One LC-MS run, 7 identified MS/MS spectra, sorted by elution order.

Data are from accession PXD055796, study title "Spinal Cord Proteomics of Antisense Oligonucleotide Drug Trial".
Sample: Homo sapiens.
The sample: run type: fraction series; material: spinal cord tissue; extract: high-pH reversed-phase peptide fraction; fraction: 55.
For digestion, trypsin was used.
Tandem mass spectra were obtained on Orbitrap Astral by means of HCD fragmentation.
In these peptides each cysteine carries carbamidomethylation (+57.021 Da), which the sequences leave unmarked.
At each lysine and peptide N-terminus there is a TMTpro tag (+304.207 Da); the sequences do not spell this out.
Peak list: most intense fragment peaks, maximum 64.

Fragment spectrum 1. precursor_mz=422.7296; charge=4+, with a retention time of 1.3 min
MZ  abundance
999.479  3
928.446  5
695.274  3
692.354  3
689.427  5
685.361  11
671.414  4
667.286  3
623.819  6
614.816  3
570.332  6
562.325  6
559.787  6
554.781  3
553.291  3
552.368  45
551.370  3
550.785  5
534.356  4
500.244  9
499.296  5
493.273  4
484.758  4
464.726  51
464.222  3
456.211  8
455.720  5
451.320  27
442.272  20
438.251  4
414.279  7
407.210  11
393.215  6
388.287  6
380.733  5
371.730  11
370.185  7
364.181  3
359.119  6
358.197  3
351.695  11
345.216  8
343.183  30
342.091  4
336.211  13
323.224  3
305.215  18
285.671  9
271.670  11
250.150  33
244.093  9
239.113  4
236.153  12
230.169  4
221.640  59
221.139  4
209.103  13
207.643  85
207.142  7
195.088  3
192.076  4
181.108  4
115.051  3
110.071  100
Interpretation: HGADQDAHTK - 99%
Fragment ions:
451.32,y1 +K
552.37,y2 +T
689.43,y3 +H
345.22,y3(2+)
380.73,y4(2+) +A
438.25,y5(2+) +D
559.79,y7(2+) +DQ
623.82,y9(2+) +GA
442.27,b1 +H
221.64,b1(2+)
499.30,b2 +G
250.15,b2(2+)
570.33,b3 +A
285.67,b3(2+)
685.36,b4 +D
343.18,b4(2+)
407.21,b5(2+) +Q
928.45,b6 +D
464.73,b6(2+)
999.48,b7 +A
500.24,b7(2+)
534.36,y2-H2O
671.41,y3-H2O
336.21,y3-H2O(2+)
371.73,y4-H2O(2+)
493.27,y6-H2O(2+)
550.79,y7-H2O(2+)
614.82,y9-H2O(2+)
455.72,b6-H2O(2+)
456.21,b6-NH3(2+)
414.28,a1
181.11,internal-AH-CO
209.10,internal-AH
239.11,internal-HT
244.09,internal-DQ
359.12,internal-DQD
110.07,H immonium
305.22,whole tag

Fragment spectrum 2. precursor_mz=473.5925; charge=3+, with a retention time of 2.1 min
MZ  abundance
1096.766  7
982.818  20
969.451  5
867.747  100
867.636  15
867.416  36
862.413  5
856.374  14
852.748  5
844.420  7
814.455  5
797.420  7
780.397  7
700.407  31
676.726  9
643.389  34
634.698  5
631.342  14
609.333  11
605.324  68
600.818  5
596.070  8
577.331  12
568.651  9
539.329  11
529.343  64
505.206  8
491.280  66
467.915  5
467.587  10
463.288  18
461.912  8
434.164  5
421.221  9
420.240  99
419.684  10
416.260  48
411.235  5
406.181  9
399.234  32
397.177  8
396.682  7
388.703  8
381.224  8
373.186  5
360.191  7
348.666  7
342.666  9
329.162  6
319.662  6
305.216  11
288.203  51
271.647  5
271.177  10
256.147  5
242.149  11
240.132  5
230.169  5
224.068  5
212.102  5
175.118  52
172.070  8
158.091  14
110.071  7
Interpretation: DANNGNLQLR - 99%
Fragment ions:
175.12,y1 +R
288.20,y2 +L
416.26,y3 +Q
529.34,y4 +L
643.39,y5 +N
700.41,y6 +G
814.46,y7 +N
420.24,b1 +D
491.28,b2 +A
605.32,b3 +N
158.09,y1-NH3
271.18,y2-NH3
399.23,y3-NH3
797.42,y7-NH3
463.29,a2
577.33,a3
467.59,parent-H2O(3+)
467.92,parent-NH3(3+)
172.07,internal-NG
242.15,internal-LQ
305.22,whole tag

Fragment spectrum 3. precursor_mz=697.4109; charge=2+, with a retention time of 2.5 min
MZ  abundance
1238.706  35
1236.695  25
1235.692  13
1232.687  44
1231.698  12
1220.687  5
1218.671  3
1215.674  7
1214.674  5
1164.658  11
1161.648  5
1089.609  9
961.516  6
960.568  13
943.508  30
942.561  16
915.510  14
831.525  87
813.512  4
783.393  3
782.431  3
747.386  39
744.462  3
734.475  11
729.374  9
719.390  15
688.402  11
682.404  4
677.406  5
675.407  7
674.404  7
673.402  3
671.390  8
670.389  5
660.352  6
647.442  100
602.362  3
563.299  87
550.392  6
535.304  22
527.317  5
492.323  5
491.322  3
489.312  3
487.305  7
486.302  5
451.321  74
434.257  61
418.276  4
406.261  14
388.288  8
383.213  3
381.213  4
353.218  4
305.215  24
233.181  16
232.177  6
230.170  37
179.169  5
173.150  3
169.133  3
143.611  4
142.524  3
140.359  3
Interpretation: EEPSPVK - 99%
Fragment ions:
451.32,y1 +K
550.39,y2 +V
647.44,y3 +P
734.48,y4 +S
831.53,y5 +P
960.57,y6 +E
434.26,b1 +E
563.30,b2 +E
660.35,b3 +P
747.39,b4 +S
943.51,b6 +PV
813.51,y5-H2O
942.56,y6-H2O
729.37,b4-H2O
406.26,a1
535.30,a2
719.39,a4
915.51,a6
688.40,parent-H2O(2+)
381.21,internal-PSPV
305.22,whole tag

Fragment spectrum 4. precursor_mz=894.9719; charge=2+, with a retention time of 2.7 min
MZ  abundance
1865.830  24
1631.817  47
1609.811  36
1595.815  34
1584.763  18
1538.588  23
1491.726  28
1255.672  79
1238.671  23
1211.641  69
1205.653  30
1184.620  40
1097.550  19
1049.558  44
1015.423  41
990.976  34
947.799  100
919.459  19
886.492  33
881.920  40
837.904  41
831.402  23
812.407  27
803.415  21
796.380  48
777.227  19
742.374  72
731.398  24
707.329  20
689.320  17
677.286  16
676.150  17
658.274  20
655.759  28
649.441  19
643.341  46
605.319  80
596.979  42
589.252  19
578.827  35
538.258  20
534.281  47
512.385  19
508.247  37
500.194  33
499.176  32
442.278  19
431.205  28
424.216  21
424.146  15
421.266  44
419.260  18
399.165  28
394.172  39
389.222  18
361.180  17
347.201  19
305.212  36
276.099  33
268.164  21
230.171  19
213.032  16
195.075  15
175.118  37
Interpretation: NDAPTPGTSTTPGLR - 99%
Fragment ions:
175.12,y1 +R
442.28,y4 +PGL
731.40,y7 +STT
1184.62,y12
1255.67,y13 +A
419.26,b1 +N
534.28,b2 +D
605.32,b3 +A
803.42,b5 +PT
305.21,whole tag

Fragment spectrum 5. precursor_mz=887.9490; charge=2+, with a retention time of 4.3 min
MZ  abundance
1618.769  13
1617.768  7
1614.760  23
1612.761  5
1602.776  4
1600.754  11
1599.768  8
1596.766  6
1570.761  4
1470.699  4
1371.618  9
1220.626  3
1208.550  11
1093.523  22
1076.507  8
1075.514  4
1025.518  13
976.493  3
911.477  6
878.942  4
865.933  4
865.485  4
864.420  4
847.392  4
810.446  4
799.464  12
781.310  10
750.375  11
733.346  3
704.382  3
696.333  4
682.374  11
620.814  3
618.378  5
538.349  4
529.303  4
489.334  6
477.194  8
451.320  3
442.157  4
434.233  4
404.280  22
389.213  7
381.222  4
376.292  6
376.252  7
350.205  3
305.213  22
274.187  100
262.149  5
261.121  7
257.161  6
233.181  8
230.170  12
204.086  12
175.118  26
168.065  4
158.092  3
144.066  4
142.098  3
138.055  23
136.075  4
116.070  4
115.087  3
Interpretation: VYDQTNPYTDVR - 99%
Fragment ions:
175.12,y1 +R
274.19,y2 +V
389.21,y3 +D
750.38,y6 +PYT
864.42,y7 +N
1093.52,y9 +QT
1208.55,y10 +D
1371.62,y11 +Y
404.28,b1 +V
682.37,b3 +YD
911.48,b5 +QT
1025.52,b6 +N
158.09,y1-NH3
257.16,y2-NH3
733.35,y6-NH3
847.39,y7-NH3
1075.51,y9-H2O
1076.51,y9-NH3
878.94,parent-H2O(2+)
261.12,internal-PY
477.19,internal-PYTD
136.08,Y immonium
305.21,whole tag

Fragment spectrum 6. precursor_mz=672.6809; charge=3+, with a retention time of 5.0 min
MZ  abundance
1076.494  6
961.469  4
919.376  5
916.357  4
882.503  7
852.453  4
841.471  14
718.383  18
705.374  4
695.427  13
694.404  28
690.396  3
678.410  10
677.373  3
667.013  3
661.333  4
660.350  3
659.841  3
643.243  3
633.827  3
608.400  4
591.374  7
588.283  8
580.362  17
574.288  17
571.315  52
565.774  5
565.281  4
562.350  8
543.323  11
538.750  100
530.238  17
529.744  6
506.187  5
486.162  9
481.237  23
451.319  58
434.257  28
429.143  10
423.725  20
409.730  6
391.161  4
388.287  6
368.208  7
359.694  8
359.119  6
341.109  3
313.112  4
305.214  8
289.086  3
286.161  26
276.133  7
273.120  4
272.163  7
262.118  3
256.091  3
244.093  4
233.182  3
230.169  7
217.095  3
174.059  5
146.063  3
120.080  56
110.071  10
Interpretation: EHFQDDVFNEK - 99%
Fragment ions:
451.32,y1 +K
580.36,y2 +E
694.40,y3 +N
841.47,y4 +F
434.26,b1 +E
571.32,b2 +H
286.16,b2(2+)
718.38,b3 +F
359.69,b3(2+)
423.73,b4(2+) +Q
961.47,b5 +D
481.24,b5(2+)
1076.49,b6 +D
538.75,b6(2+)
588.28,b7(2+) +V
562.35,y2-H2O
677.37,y3-NH3
529.74,b6-H2O(2+)
530.24,b6-NH3(2+)
543.32,a2
244.09,internal-QD
262.12,internal-FN
276.13,internal-FQ
359.12,internal-QDD
391.16,internal-FQD
506.19,internal-FQDD
110.07,H immonium
120.08,F immonium
305.21,whole tag

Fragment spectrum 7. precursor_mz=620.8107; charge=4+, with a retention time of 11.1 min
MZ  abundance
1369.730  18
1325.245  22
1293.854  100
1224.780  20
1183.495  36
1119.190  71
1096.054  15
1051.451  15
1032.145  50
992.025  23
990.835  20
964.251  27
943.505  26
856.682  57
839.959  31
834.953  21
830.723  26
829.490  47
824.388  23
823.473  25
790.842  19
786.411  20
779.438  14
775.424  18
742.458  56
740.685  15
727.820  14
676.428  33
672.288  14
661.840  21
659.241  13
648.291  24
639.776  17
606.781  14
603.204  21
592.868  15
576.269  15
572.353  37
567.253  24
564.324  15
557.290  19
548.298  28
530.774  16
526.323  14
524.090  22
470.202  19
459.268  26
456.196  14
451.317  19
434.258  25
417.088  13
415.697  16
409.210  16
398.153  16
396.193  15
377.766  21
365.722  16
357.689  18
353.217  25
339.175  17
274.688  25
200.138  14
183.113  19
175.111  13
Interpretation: ENEM[Oxidation]DENLEQVSGIIGNLR - 90%
Fragment ions:
459.27,y4
572.35,y5 +I
742.46,y7 +GI
829.49,y8 +S
434.26,b1 +E
548.30,b2 +N